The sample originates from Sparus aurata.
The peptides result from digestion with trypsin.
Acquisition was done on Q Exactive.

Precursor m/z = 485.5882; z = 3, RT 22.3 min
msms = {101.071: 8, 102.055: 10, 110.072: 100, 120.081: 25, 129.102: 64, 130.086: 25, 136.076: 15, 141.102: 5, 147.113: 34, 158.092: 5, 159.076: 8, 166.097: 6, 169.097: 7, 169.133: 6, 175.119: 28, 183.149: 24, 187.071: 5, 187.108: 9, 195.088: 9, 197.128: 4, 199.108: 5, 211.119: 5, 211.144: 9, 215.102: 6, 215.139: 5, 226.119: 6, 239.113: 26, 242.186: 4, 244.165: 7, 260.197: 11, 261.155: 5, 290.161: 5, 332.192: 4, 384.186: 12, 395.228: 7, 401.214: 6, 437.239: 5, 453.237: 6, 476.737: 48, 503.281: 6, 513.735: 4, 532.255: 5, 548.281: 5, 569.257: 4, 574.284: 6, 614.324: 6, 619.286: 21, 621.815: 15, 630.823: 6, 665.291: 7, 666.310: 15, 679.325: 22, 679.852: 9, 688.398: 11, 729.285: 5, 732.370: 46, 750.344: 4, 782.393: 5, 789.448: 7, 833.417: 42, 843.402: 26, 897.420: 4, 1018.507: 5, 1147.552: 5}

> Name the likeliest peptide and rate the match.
{"PPIENDTGKNELK": "99%"}

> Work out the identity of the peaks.
102.055 is Imm-E | 129.102 is y1-H2O | 130.086 is y1-NH3 | 147.113 is y1 | 242.186 is y2-H2O | 260.197 is y2 | 395.228 is y7^2 | 401.214 is int TGKN | 437.239 is b4 | 453.237 is y12^3 | 476.737 is b9^2 | 503.281 is y4 | 569.257 is int PIEND | 574.284 is y10^2 | 621.815 is y11-H2O^2 | 630.823 is y11^2 | 666.310 is b6 | 688.398 is y6 | 789.448 is y7 | 1018.507 is y9 | 1147.552 is y10